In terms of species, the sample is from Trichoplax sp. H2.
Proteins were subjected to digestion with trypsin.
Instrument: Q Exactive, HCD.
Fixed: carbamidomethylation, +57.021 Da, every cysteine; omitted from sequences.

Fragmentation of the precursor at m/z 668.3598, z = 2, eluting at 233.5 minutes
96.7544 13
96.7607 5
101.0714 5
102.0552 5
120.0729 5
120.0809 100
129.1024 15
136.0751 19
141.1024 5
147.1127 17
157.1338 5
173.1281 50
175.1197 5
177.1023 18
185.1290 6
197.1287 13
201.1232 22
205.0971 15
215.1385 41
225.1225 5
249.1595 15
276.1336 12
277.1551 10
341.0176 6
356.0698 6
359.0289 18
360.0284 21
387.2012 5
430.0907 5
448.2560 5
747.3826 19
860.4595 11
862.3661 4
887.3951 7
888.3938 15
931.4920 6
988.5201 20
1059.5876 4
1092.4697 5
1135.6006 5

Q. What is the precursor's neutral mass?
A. First m/z − 1.00728, then × 2: 1334.705 Da.

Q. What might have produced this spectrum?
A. SLFGAINANAMVK
P(correct): 99%

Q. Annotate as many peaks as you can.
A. 120.0809 F immonium | 129.1024 y_1-H2O | 147.1127 y_1 | 157.1338 int(AI-CO) | 173.1281 a_2 | 177.1023 int(FG-CO) | 185.1290 int(AI) | 201.1232 b_2 | 205.0971 int(FG) | 276.1336 int(FGA) | 387.2012 b_4-H2O | 448.2560 y_4 | 747.3826 y_7 | 860.4595 y_8 | 931.4920 y_9 | 988.5201 y_10 | 1135.6006 y_11

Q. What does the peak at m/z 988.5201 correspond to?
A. Peak at m/z 988.5201, assigned y_10: the last 10 residues (GAINANAMVK), charge 1+.

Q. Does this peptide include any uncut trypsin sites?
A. None present.

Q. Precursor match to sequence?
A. The calculated m/z equals 668.3581; accordingly, the error equals +2.5 ppm.